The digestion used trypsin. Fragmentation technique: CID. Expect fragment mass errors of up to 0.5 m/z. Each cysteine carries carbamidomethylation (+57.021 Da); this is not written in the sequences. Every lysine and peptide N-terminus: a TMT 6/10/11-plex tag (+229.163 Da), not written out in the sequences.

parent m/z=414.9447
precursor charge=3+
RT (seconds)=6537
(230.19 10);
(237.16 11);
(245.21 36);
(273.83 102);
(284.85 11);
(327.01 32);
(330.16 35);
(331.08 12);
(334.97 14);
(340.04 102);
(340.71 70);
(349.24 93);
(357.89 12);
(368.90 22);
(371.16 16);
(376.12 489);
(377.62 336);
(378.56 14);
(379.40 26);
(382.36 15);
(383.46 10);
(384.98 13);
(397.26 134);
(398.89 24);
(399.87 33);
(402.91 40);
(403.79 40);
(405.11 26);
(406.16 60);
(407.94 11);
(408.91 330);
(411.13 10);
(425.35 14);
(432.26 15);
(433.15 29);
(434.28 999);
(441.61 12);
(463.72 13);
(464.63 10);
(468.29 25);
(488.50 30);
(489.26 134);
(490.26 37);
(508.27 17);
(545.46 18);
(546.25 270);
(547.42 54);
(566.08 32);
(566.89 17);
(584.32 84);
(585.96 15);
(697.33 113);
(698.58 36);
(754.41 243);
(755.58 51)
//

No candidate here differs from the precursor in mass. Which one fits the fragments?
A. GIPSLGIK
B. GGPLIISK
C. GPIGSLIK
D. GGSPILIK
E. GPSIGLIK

Answer A: GIPSLGIK.

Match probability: 95%
Fragment annotation:
m/z 434.28: b7^2
m/z 376.12: y1
m/z 377.62: b6^2
m/z 408.91: prec-H2O^3
m/z 546.25: y3
m/z 754.41: b6
m/z 489.26: y2
m/z 697.33: b5
m/z 273.83: y3^2
m/z 340.04: b5-H2O^2
m/z 349.24: b5^2
m/z 584.32: b4
m/z 547.42: y3 13C
m/z 755.58: b6 13C
m/z 490.26: y2 13C
m/z 245.21: y2^2
m/z 330.16: y4^2